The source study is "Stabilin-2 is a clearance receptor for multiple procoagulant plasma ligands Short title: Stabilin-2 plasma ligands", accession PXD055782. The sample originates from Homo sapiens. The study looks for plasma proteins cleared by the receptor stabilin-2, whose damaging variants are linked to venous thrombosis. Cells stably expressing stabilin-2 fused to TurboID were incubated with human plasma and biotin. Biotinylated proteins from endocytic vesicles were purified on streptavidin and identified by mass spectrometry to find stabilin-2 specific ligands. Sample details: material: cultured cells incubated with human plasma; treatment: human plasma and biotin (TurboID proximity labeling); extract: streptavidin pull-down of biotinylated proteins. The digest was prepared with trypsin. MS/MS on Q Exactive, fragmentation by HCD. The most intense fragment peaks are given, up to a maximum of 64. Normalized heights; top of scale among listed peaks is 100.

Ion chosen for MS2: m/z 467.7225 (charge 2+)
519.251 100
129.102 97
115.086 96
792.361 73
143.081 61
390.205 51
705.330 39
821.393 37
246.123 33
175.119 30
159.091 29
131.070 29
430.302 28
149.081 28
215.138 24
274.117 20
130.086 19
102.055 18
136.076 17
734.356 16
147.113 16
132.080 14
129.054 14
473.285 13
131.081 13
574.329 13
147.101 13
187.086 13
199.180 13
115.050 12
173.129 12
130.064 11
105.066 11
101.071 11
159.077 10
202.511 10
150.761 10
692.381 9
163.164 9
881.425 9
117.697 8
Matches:
1. AASWESQR (prob. 0.99)
Mods: none
Calculated monoisotopic mass: 933.4304 Da
Error: +0.0 ppm
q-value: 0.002
From protein: Transcription termination factor 1 (TTF1, Q15361)
Species: Homo sapiens
Measured neutral mass: 933.430 Da
Stretches of unproven order: S6-Q7
Identified fragments: 175.119 y1 +R, 390.205 y3 +SQ, 519.251 y4 +E, 705.330 y5 +W, 792.361 y6 +S, 143.081 b2 +AA, 115.086 a2, 131.081 AS-28 internal, 159.077 AS internal, 246.123 SW-28 internal, 274.117 SW internal, 101.071 Imm-Q, 102.055 Imm-E, 159.091 Imm-W